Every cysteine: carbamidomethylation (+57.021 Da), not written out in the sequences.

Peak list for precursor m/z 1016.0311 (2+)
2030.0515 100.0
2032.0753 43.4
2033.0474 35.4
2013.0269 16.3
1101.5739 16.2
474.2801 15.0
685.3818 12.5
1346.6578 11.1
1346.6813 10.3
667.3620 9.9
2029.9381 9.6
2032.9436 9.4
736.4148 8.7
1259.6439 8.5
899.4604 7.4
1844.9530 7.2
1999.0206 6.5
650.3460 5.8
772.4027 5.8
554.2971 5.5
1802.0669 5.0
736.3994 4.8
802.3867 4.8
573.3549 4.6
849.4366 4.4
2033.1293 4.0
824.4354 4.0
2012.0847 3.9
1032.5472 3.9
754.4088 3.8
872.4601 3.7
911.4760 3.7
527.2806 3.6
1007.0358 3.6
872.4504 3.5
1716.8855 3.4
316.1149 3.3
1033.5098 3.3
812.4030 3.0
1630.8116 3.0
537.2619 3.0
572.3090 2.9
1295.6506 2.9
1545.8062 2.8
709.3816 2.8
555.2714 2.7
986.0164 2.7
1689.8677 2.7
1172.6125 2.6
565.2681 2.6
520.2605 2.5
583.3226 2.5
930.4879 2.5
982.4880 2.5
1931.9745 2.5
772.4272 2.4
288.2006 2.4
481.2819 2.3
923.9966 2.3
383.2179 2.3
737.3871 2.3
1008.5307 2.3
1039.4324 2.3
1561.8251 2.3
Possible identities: {"SVTLGNLSSATTYYVWIR": "99%"}
Modifications: none; Calculated mass: 2030.0473 Da; Precursor error: +0.2 ppm; Intensity explained: 27%; Backbone bonds with an ion: 13 of 17; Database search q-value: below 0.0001; Order taken from the database: S1-V2, G5-N6, I17-R18
Fragment matches: 288.2006 is y_2 | 474.2801 is y_3 | 554.2971 is b_6-18 | 555.2714 is b_6-17 | 572.3090 is b_6 | 573.3549 is y_4 | 685.3818 is b_7 | 736.4148 is y_5 | 754.4088 is b_8-18 | 772.4272 is b_8 | 872.4601 is y_15^2 | 899.4604 is y_6 | 930.4879 is b_10 | 1007.0358 is parent-18^2 | 1101.5739 is y_8 | 1172.6125 is y_9 | 1259.6439 is y_10 | 1295.6506 is b_13 | 1346.6813 is y_11 | 1630.8116 is y_14 | 1844.9530 is y_16

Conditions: The sample comes from Chryseobacterium nematophagum. Experimental condition: material: culture supernatant (secreted proteins); genotype: wild type; time: overnight culture; extract: TCA precipitation. The protease used was trypsin. Data were collected on timsTOF HT.